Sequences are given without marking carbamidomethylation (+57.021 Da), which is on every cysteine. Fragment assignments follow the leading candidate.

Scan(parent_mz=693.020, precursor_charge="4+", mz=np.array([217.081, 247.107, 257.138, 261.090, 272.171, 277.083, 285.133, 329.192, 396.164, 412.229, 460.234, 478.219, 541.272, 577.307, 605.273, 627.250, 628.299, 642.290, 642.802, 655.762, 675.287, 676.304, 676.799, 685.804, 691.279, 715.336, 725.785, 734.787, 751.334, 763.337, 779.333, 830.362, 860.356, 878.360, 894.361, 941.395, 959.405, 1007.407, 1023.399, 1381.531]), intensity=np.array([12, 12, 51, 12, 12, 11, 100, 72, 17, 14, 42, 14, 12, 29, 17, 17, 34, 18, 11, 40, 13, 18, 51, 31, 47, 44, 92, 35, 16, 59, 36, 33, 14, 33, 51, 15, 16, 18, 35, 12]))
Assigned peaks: internal-SE (217.081); a2 (257.138); internal-EM (261.090); y2 (272.171); internal-M[Oxidation]E (277.083); b2 (285.133); y3 (329.192); b3-18 (396.164); y4 (460.234); b9-98^2+ (478.219); b11^2+ (627.250); b13-98^2+ (642.290); b13-98^2+ 13C (642.802); b12^2+ (655.762); y6 (676.304); b14-98^2+ (685.804); b13^2+ (691.279); b14-18^2+ (725.785); b14^2+ (734.787); y7 (763.337); y8-18 (860.356); y8 (878.360); y9 (1007.407); b13 (1381.531)
Candidate: HFES[Phospho]TGRASAEGASM[Oxidation]M[Oxidation]EDSSEMGPR
How sure: 0.80
Runners-up: HFES[Phospho]TGRASAEGASMM[Oxidation]EDSSEM[Oxidation]GPR - 0.10; HFESTGRAS[Phospho]AEGASMM[Oxidation]EDSSEM[Oxidation]GPR - 0.05
Localization is not certain.
Measured neutral mass: 2768.051 Da

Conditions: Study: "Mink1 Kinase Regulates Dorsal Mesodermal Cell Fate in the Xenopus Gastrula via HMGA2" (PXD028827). The sample was obtained from Xenopus tropicalis. Sample conditions: material: whole embryo lysate, soluble fraction; genotype: wild type; treatment: uninjected control; time: stage 10. Data acquired on LTQ Orbitrap Elite.